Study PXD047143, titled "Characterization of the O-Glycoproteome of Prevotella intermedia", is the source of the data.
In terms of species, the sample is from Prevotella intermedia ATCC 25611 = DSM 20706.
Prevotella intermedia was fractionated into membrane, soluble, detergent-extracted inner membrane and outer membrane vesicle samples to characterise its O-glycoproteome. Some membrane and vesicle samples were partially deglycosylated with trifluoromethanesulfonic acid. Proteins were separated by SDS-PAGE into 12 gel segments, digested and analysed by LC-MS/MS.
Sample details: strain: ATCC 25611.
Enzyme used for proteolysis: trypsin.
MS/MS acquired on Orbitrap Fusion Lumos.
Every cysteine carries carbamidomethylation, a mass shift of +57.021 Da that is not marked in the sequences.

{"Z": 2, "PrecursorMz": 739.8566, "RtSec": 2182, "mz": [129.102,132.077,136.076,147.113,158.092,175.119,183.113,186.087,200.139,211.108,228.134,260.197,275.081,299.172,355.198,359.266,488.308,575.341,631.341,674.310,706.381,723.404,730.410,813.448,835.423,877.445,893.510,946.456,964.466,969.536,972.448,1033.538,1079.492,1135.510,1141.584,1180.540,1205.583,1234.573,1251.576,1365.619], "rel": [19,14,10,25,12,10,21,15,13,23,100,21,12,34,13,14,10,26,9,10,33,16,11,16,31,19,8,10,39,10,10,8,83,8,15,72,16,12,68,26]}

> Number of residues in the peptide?
Its length is 13 residues.

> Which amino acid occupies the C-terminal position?
K, lysine.

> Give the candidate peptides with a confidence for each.
INATDEEMSEVLK
Probability correct: 0.99

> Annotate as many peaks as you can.
- 147.11: y1
- 260.20: y2
- 359.27: y3
- 488.31: y4
- 575.34: y5
- 706.38: y6
- 835.42: y7
- 964.47: y8
- 1079.49: y9
- 1180.54: y10
- 1251.58: y11
- 1365.62: y12
- 228.13: b2
- 299.17: b3
- 129.10: y1-H2O
- 946.46: y8-H2O
- 674.31: y12-H2O++
- 211.11: b2-NH3
- 200.14: a2
- 158.09: internal-NA-CO
- 186.09: internal-NA
Probable second peptide in the scan: NCGDGVM(ox)VDDIIR (2+, m/z 740.33): y1 175.12, b2 275.08, y5 631.34, y6 730.41, y7 877.45, y9 1033.54, y11 1205.58